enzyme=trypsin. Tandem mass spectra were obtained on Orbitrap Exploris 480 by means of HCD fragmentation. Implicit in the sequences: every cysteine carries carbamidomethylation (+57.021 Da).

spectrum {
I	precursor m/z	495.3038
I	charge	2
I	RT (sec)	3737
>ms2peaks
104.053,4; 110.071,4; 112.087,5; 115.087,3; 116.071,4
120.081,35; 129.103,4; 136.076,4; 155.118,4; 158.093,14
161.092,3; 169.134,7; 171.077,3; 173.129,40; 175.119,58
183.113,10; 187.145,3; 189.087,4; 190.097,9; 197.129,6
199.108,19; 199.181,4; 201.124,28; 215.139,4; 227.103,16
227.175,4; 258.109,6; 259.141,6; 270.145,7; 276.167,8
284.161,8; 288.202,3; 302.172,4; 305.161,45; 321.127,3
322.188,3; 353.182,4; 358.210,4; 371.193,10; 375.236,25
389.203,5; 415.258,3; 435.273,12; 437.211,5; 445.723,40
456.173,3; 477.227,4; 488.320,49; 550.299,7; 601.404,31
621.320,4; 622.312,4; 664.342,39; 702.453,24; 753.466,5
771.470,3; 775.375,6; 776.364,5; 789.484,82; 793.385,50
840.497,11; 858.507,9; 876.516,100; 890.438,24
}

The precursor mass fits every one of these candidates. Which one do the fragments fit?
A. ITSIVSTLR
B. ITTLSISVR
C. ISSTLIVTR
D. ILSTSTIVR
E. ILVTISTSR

Answer: C
Compare the matched b and y ions: 6 for A, 3 for B, 10 for C, 5 for D and 3 for E.

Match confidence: secure
Peak annotations:
- 112.09: imm R-NH3
- 158.09: y1-NH3
- 161.09: internal ST-CO
- 171.08: internal ST-H2O
- 173.13: a2
- 175.12: y1
- 183.11: b2-H2O
- 187.15: internal TL-CO
- 189.09: internal ST
- 199.18: internal LI-CO
- 201.12: b2
- 215.14: internal TL
- 227.18: internal LI
- 259.14: y2-NH3
- 270.15: b3-H2O
- 276.17: y2
- 284.16: internal STL-H2O
- 302.17: internal STL
- 358.21: y3-NH3
- 371.19: b4-H2O
- 375.24: y3
- 389.20: b4
- 415.26: internal STLI
- 488.32: y4
- 601.40: y5
- 702.45: y6
- 771.47: y7-H2O
- 789.48: y7
- 858.51: y8-H2O
- 876.52: y8
Likely co-fragmented peptide: VPENDFLR, charge 2, m/z 495.26; its peaks: b2 197.13, y2 288.20, y3 435.27, y4 550.30, y5 664.34, y6 793.39, y7 890.44